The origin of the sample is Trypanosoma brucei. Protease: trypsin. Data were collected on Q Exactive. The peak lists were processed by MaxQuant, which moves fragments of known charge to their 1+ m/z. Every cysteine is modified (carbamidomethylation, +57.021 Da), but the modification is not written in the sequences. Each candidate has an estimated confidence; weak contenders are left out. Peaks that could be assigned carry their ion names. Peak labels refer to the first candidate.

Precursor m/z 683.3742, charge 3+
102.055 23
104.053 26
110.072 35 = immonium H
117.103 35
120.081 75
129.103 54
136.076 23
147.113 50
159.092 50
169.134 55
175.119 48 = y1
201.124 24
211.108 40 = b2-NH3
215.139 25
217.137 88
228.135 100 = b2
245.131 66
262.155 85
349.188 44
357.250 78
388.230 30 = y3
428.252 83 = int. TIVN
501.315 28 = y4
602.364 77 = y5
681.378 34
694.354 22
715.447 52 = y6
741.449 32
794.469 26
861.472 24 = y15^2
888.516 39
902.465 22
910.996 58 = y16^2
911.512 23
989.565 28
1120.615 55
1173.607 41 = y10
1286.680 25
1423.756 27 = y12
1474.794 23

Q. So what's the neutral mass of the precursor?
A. 2047.101 Da. Working: subtract the proton mass 1.00728 from the m/z, then multiply by 3.

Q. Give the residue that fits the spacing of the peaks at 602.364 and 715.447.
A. The distance between the peaks is 113.083, which fits the residue mass of leucine or isoleucine (L/I), 113.084.

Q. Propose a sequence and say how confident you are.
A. VQVGIQHLDDDILTIVNR
Est. probability: 99%

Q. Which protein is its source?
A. tRNA carboxymethyluridine synthase (Tb08.28L1.330, Q57YY2), residues 323 to 340.

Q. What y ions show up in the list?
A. y1, y3, y4, y5, y6, y10, y12, y15 and y16.

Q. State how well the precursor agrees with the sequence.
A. The m/z should be 683.3760 in theory, so the error is -2.6 ppm.